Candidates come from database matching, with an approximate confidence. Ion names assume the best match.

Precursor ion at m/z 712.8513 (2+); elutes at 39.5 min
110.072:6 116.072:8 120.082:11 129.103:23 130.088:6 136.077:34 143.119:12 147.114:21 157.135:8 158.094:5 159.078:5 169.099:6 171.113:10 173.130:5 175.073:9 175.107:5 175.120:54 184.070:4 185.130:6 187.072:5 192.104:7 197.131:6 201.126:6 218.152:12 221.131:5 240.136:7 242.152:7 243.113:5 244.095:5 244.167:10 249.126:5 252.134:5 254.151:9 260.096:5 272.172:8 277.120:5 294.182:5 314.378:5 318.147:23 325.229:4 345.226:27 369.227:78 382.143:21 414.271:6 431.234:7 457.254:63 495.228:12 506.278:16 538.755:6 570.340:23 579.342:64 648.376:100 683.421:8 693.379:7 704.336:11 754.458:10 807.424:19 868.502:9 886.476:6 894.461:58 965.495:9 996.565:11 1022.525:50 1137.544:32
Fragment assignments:
- y1+, 175.12
- y3+, 345.23
- y5+, 579.34
- y6+, 693.38
- y7+, 807.42
- y8+, 894.46
- y9+, 965.50
- y10+, 1022.53
- y11+, 1137.54
- b2+, 175.07
- y1-NH3+, 158.09
- p-NH3++, 704.34
- int DGA, 244.10
- imm(H), 110.07
Assignment: SSLDGASNNPHGLR (0.99)
PTMs: none; Theoretical neutral mass: 1423.6804 Da; Error: +5.4 ppm; Intensity explained: 34%; From protein: Melanoma-associated antigen B10 (MAGEB10, Q96LZ2); Neutral mass: 1423.688 Da; Order taken from the database: P10-H11, G12-L13

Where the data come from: Source species: Homo sapiens. The experiment used HCD for fragmentation.